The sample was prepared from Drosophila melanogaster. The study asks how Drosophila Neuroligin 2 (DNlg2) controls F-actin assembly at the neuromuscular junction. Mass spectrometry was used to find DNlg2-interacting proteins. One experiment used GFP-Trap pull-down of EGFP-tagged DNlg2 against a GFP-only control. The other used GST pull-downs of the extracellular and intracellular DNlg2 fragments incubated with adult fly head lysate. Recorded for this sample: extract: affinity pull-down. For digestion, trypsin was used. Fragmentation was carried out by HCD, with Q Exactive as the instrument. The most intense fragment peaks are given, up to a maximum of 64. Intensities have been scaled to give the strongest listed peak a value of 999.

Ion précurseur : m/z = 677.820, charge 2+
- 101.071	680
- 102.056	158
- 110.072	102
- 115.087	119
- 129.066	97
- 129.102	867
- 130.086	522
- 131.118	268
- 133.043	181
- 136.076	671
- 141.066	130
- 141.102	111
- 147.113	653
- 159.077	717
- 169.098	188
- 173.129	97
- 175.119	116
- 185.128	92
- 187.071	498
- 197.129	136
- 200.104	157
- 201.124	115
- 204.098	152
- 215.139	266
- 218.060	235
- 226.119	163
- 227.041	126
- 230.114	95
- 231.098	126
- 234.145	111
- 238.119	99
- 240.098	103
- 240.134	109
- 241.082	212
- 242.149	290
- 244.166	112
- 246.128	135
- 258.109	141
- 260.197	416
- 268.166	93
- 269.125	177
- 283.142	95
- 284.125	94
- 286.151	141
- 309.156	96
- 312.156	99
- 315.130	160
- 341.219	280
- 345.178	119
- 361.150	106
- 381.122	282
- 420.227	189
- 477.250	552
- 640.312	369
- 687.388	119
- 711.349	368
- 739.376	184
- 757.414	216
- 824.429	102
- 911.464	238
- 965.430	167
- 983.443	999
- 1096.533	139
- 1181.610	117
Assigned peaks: 147.113 y(1), 260.197 y(2), 420.227 y(3), 477.250 y(4), 640.312 y(5), 711.349 y(6), 824.429 y(7), 911.464 y(8), 187.071 b(2), 315.130 b(3), 129.102 y(1)-H2O, 130.086 y(1)-NH3, 159.077 a(2), 381.122 YGC[Carbamidomethyl] internal, 101.071 imm. Q, 102.056 imm. E, 133.043 imm. C(cam), 136.076 imm. Y
Sequences that fit: {"DAQESLAYGC[Carbamidomethyl]IK": "99%"}
Backbone bonds with an ion: 10 of 11
Source protein: Probable arginine--tRNA ligase, cytoplasmic (ArgRS, Q9VXN4)
Location: 499-510
Protein's organism: Drosophila melanogaster
Measured neutral mass: 1353.625 Da
Order not fixed by the main ion series: D1-A2